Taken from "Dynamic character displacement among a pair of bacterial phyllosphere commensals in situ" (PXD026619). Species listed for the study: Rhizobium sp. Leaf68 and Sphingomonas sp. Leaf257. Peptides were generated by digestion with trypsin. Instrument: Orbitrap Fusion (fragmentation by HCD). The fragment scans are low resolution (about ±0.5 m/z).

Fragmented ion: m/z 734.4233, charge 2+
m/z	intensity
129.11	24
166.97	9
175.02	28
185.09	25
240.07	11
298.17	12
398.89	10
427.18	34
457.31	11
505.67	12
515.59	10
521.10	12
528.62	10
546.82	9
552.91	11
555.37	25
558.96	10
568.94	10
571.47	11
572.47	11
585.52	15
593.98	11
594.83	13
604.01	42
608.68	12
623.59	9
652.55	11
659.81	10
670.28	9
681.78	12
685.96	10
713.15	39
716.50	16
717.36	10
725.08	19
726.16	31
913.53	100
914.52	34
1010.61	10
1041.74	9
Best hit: PSLEKPPVATTTVK, probability 90%
Precursor error: -1.6 ppm
Explained intensity: 39%
Bond coverage: 5 of 13
Ions assigned:
129.11	24	y1-H2O
166.97	9	?
175.02	28	?
185.09	25	b2
240.07	11	?
298.17	12	b3
398.89	10	?
427.18	34	b4
457.31	11	y9 2+
505.67	12	?
515.59	10	?
521.10	12	?
528.62	10	?
546.82	9	?
552.91	11	?
555.37	25	b5
558.96	10	?
568.94	10	?
571.47	11	?
572.47	11	?
585.52	15	?
593.98	11	?
594.83	13	?
604.01	42	?
608.68	12	?
623.59	9	?
652.55	11	?
659.81	10	?
670.28	9	?
681.78	12	?
685.96	10	y13 2+
713.15	39	?
716.50	16	?
717.36	10	?
725.08	19	?
726.16	31	?
913.53	100	y9
914.52	34	y9 iso1
1010.61	10	?
1041.74	9	y10